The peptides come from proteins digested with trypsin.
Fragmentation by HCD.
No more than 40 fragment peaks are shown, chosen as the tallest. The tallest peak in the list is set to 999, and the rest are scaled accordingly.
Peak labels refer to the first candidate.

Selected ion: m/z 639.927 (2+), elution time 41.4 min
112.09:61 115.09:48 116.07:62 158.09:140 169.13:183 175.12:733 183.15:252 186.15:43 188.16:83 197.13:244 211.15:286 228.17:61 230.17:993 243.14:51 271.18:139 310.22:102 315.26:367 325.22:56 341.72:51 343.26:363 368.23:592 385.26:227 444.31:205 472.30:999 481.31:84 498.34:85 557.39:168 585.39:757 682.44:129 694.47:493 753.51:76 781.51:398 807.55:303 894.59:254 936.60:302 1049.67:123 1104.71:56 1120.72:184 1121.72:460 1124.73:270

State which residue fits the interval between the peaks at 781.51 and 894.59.
The gap equals 113.08 and corresponds to leucine or isoleucine (L/I), which has a residue mass of 113.08.

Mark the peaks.
- 175.12: y1
- 385.26: y3
- 498.34: y4
- 694.47: y6
- 807.55: y7
- 936.60: y8
- 343.26: b1
- 472.30: b2
- 585.39: b3
- 682.44: b4
- 781.51: b5
- 894.59: b6
- 158.09: y1-NH3
- 271.18: y2-NH3
- 368.23: y3-NH3
- 481.31: y4-NH3
- 315.26: a1
- 444.31: a2
- 557.39: a3
- 753.51: a5
- 169.13: PV-CO internal
- 183.15: IP-CO internal
- 197.13: PV internal
- 211.15: IP internal
- 243.14: EI internal
- 310.22: IPV internal
- 112.09: immonium R-NH3
- 230.17: cleaved tag

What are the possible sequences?
[TMT6plex]-IEIPVLPLR
Posterior probability: 99%
Other possibilities: none

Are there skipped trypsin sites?
No missed sites.